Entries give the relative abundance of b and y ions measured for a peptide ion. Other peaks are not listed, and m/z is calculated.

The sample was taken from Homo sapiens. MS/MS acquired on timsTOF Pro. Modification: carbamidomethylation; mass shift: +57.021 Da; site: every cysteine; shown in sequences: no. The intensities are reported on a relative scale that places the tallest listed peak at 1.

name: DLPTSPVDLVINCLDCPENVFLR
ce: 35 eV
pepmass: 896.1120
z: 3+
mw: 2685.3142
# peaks
288.203, 1.00 y2
326.171, 0.92 b3
427.219, 0.91 b4
435.271, 0.54 y3
517.758, 0.78 y8++
710.372, 0.52 b7
825.392, 0.60 y13++
874.478, 0.85 y7
874.927, 0.35 y14++
1037.551, 0.62 b10
1149.536, 0.33 y9
END

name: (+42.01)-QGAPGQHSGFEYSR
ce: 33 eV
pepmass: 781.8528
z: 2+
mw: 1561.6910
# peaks
262.151, 0.58 y2
425.214, 1.00 y3
581.268, 0.65 b6
701.325, 0.44 y5
805.359, 0.41 b8
845.379, 0.52 y7
1264.571, 0.51 y11
END

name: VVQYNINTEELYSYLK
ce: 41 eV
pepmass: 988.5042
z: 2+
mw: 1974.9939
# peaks
327.203, 1.00 b3
423.260, 0.79 y3
490.266, 0.33 b4
510.292, 0.49 y4
604.309, 0.63 b5
673.356, 0.97 y5
717.393, 0.71 b6
932.484, 0.30 b8
1044.525, 0.40 y8
1145.573, 0.42 y9
1259.615, 0.35 y10
1372.699, 0.22 y11
1649.806, 0.08 y13
END

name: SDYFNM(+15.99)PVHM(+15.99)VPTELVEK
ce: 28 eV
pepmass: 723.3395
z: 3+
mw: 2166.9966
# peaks
375.224, 0.49 y3
488.308, 0.75 y4
617.350, 0.30 y5
725.810, 0.61 b12++
776.334, 0.85 b13++
840.855, 1.00 b14++
897.397, 0.81 b15++
1011.453, 0.44 b17++
END

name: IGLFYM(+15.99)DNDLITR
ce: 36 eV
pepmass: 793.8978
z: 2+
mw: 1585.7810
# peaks
276.167, 0.46 y2
284.197, 1.00 b3
389.251, 0.44 y3
431.265, 0.48 b4
502.335, 0.65 y4
594.329, 0.57 b5
617.362, 0.65 y5
731.405, 0.77 y6
741.364, 0.75 b6
846.432, 0.33 y7
856.391, 0.48 b7
993.467, 0.57 y8
1156.530, 0.27 y9
1198.545, 0.34 b10
1303.599, 0.45 y10
1416.683, 0.13 y11
END

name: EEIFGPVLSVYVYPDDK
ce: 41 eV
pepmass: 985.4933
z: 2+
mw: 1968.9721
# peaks
259.092, 0.59 b2
372.177, 0.23 b3
474.219, 1.00 y4
519.245, 0.43 b4
576.266, 0.32 b5
637.283, 0.22 y5
736.351, 0.33 y6
772.388, 0.21 b7
885.472, 0.32 b8
899.415, 0.20 y7
972.504, 0.19 b9
998.483, 0.14 y8
1071.572, 0.32 b10
1085.515, 0.26 y9
1198.599, 0.19 y10
1297.667, 0.31 y11
1333.704, 0.18 b12
1451.742, 0.10 y13
1496.767, 0.03 b13
END

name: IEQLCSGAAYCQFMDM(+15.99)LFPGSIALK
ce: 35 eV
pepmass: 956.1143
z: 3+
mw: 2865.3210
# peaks
260.197, 0.67 y2
331.234, 0.42 y3
371.193, 0.90 b3
444.318, 0.30 y4
484.277, 0.42 b4
644.307, 0.05 b5
685.424, 0.27 y7
731.339, 1.00 b6
788.361, 0.34 b7
807.407, 0.54 y14++
832.493, 0.22 y8
859.398, 0.05 b8
887.422, 0.36 y15++
930.435, 0.11 b9
945.577, 0.47 y9
968.954, 0.56 y16++
1093.498, 0.16 b10
1192.033, 0.46 y21++
1207.639, 0.23 y11
1253.529, 0.15 b11
1338.680, 0.36 y12
END

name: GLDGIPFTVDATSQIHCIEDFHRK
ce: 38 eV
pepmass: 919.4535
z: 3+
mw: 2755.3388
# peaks
343.161, 1.00 b4
456.245, 0.63 b5
587.341, 0.38 y4
621.296, 0.75 y9++
831.411, 0.58 y6
871.426, 0.58 y14++
928.939, 0.81 y15++
1028.997, 0.37 y17++
1151.058, 0.44 y19++
END

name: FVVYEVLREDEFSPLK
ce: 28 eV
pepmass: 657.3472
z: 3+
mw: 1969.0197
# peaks
247.144, 0.45 b2
346.213, 0.29 b3
357.250, 0.30 y3
444.282, 0.62 y4
560.785, 0.54 y9++
591.350, 0.35 y5
638.318, 0.41 b5
666.862, 0.65 y11++
731.383, 0.62 y12++
812.914, 1.00 y13++
835.420, 0.49 y7
850.471, 0.60 b7
862.449, 0.81 y14++
911.983, 0.28 y15++
912.464, 0.58 b15++
964.462, 0.05 y8
END

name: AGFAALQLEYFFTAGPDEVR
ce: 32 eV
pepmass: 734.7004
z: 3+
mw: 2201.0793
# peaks
274.187, 0.42 y2
403.230, 0.42 y3
496.246, 0.75 y9++
518.257, 0.58 y4
615.310, 0.30 y5
659.351, 0.29 b7
672.331, 1.00 y6
743.368, 0.11 y7
844.416, 0.42 y8
991.484, 0.26 y9
1064.541, 0.30 b10
END

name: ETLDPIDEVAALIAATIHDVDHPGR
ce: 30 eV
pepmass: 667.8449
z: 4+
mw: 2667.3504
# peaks
329.193, 0.45 y3
459.209, 0.35 b4
466.252, 0.48 y4
556.261, 0.13 b5
573.786, 0.53 y10++
609.305, 0.46 y11++
644.823, 1.00 y12++
669.345, 0.13 b6
701.365, 0.95 y13++
757.907, 0.48 y14++
784.372, 0.13 b7
793.426, 0.63 y15++
795.374, 0.28 y7
828.944, 0.57 y16++
913.415, 0.56 b8
932.433, 0.29 y8
1012.483, 0.43 b9
1045.517, 0.34 y9
1083.521, 0.44 b10
1217.602, 0.25 y11
END

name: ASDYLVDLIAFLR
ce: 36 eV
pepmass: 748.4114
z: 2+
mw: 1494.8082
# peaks
274.103, 0.54 b3
288.203, 0.68 y2
435.271, 0.67 y3
437.167, 1.00 b4
506.309, 0.59 y4
550.251, 0.70 b5
619.393, 0.49 y5
649.319, 0.43 b6
847.504, 0.80 y7
877.430, 0.44 b8
946.572, 0.73 y8
1059.656, 0.75 y9
END

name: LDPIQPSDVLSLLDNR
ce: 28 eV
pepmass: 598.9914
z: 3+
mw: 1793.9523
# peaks
289.162, 0.94 y2
517.273, 0.57 y4
567.314, 0.79 b5
630.357, 0.51 y5
717.389, 1.00 y6
830.473, 0.50 y7
965.494, 0.19 b9
END